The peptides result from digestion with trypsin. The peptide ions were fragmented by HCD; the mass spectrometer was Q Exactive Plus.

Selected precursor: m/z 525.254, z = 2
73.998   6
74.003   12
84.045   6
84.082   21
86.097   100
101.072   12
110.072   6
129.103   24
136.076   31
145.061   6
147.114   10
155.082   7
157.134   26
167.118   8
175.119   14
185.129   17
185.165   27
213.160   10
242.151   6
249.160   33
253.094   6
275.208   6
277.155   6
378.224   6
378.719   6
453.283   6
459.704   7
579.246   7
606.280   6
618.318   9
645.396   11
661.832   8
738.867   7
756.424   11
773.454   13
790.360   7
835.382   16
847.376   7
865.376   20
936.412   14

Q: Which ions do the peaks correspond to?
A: 147.114 y1 | 579.246 y5 | 865.376 y8 | 936.412 y9 | 185.129 b2 | 242.151 b3 | 129.103 y1-H2O | 459.704 y9-H2O++ | 167.118 b2-H2O | 157.134 a2 | 84.045 imm(E-H2O) | 84.082 imm(K-NH3) | 86.097 imm(L/I) | 101.072 imm(Q)

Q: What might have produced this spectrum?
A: IAGTQGDMEK
Match confidence: 99%

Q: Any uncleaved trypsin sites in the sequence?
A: None.

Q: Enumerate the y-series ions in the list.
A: y1, y5, y8 and y9.

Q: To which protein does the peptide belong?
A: Neuralized-like protein 4 (Neurl4, Q5NCX5), residues 1304 to 1313.

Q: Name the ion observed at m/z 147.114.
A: The ion observed at m/z 147.114 is y1. It represents the last residue (K), charge 1+.